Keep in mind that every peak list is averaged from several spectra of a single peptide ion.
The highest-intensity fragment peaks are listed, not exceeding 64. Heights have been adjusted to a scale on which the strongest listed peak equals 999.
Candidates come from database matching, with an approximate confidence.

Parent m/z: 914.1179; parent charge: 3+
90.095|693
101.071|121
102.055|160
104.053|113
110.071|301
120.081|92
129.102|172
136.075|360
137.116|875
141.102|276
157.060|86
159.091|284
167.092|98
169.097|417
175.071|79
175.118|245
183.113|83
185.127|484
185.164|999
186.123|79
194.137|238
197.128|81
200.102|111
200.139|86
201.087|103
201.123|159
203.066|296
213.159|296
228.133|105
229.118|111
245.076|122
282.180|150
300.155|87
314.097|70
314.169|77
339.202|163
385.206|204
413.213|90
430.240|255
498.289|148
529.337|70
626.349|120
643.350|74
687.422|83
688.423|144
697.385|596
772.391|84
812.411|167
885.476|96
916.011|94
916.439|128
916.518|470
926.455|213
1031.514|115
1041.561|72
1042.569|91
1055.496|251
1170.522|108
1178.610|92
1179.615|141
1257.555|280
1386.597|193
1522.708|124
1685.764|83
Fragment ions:
185.13 → y_1 +R[Label:13C(6)15N(4)]
314.17 → y_2 +E
385.21 → y_3 +A
498.29 → y_4 +I
626.35 → y_5 +Q
697.39 → y_6 +A
812.41 → y_7 +D
926.46 → y_8 +N
1055.50 → y_9 +E
1170.52 → y_10 +D
1257.56 → y_11 +S
1386.60 → y_12 +E
1522.71 → y_13 +K[Label:13C(6)15N(2)]
1685.76 → y_14 +Y
213.16 → b_2 +LV
282.18 → b_3-H2O
185.16 → a_2
101.07 → Q immonium
102.06 → E immonium
136.08 → Y immonium
Sequences that fit: {"LVSDEVGKNLYK[Label:13C(6)15N(2)]ESDENDAQIAER[Label:13C(6)15N(4)]": "99%"}
Modified residues: a heavy SILAC label on K12 and a heavy SILAC label on R24 | Bonds covered: 15 of 23 | Organism: Escherichia coli

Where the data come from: This one is from Escherichia coli. Dissociation method: HCD.